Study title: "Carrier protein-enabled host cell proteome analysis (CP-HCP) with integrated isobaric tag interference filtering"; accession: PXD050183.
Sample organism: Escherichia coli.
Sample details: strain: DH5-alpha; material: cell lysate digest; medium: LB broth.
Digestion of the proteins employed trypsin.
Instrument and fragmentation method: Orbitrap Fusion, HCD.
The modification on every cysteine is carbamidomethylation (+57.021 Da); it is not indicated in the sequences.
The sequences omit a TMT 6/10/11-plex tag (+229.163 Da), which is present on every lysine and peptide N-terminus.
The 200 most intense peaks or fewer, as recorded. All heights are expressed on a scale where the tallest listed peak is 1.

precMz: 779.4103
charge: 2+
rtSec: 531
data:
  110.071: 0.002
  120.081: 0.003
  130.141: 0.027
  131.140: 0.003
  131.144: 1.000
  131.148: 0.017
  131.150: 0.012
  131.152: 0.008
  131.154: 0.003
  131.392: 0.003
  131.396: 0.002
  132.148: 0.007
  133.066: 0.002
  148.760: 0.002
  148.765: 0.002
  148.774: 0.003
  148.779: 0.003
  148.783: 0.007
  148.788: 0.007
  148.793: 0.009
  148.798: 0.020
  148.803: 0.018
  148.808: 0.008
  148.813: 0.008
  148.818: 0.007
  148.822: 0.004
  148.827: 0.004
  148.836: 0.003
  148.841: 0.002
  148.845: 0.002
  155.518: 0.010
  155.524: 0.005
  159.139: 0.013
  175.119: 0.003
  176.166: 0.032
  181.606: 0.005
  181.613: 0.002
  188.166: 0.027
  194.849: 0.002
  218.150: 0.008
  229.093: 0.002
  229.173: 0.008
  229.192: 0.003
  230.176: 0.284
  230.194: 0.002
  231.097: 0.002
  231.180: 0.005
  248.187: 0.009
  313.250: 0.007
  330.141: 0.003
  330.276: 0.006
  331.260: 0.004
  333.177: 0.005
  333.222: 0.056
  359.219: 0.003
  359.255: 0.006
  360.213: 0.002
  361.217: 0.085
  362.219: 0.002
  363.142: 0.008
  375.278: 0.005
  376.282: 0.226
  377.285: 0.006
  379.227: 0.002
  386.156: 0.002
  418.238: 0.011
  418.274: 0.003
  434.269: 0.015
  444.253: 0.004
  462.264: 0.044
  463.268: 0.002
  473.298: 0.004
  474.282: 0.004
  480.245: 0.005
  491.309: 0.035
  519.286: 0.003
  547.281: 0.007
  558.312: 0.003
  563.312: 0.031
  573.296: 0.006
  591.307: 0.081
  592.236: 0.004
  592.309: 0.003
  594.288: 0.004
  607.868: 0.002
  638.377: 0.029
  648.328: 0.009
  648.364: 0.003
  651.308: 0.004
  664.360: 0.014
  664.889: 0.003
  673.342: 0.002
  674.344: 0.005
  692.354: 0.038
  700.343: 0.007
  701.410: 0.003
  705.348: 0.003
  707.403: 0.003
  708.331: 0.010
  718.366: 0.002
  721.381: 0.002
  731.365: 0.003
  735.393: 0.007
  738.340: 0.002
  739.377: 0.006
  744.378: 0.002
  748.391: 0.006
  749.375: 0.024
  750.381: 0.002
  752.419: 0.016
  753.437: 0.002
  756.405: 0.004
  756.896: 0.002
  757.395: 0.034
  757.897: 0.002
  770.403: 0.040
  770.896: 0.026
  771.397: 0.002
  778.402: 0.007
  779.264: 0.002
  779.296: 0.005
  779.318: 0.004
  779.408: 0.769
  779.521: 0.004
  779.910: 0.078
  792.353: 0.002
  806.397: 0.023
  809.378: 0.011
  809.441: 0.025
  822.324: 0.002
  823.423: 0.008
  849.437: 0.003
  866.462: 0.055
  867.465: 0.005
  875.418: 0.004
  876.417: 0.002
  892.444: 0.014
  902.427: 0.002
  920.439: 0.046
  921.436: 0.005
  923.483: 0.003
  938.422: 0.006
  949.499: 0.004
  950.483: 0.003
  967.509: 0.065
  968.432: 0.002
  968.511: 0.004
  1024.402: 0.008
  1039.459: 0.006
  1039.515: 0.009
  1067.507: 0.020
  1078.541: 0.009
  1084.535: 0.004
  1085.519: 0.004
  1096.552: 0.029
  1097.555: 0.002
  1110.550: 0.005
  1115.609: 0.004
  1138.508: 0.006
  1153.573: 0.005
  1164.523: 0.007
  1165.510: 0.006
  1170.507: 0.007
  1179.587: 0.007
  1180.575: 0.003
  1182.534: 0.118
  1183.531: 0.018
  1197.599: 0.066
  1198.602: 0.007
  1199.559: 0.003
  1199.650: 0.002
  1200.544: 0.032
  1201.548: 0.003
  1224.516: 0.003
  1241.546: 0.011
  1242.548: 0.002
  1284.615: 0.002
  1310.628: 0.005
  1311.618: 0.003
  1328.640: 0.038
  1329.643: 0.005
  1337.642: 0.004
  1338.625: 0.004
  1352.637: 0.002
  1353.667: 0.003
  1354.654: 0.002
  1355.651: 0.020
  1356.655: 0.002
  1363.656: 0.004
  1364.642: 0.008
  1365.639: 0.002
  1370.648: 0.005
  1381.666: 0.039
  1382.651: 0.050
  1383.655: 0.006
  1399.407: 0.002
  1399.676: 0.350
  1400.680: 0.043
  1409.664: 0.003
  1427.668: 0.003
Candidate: MTETGGNFDK
P(correct): 0.99
Other candidates: n/a
Elemental formula: C61[13C]8H110N14[15N]2O22S; Monoisotopic mass: 1556.7910 Da; Precursor mass error: +9.6 ppm; Cleavages seen: 9 of 9; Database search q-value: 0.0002; Protein: 3-hydroxydecanoyl-[acyl-carrier-protein] dehydratase (fabA, P0A6Q4); Species: Escherichia coli; Measured neutral mass: 1556.806 Da; Order taken from the database: none
Assigned peaks:
mz,ion
120.081,imm(F)
130.141,tag reporter
131.140,tag reporter
131.144,tag reporter
131.148,tag reporter
131.150,tag reporter
131.152,tag reporter
229.093,internal GGN
231.097,internal TE
330.141,internal TGGN
333.222,a1
359.255,y1-NH3
361.217,b1
362.219,b1 M+1
376.282,y1
377.285,y1 M+1
434.269,a2
444.253,b2-H2O
462.264,b2
463.268,b2 M+1
473.298,y2-H2O
474.282,y2-NH3
491.309,y2
563.312,a3
573.296,b3-H2O
591.307,b3
592.309,b3 M+1
638.377,y3
664.360,a4
674.344,b4-H2O
692.354,b4
721.381,a5
731.365,b5-H2O
735.393,y4-NH3
749.375,b5
750.381,b5 M+1
752.419,y4
770.403,precursor-H2O(2+)
778.402,a6
779.408,precursor(2+)
779.910,precursor(2+) M+1
806.397,b6
809.441,y5
849.437,y6-NH3
866.462,y6
867.465,y6 M+1
892.444,a7
902.427,b7-H2O
920.439,b7
921.436,b7 M+1
949.499,y7-H2O
950.483,y7-NH3
967.509,y7
968.511,y7 M+1
1039.515,a8
1067.507,b8
1078.541,y8-H2O
1096.552,y8
1097.555,y8 M+1
1164.523,b9-H2O
1165.510,b9-NH3
1179.587,y9-H2O
1180.575,y9-NH3
1182.534,b9
1183.531,b9 M+1
1197.599,y9
1198.602,y9 M+1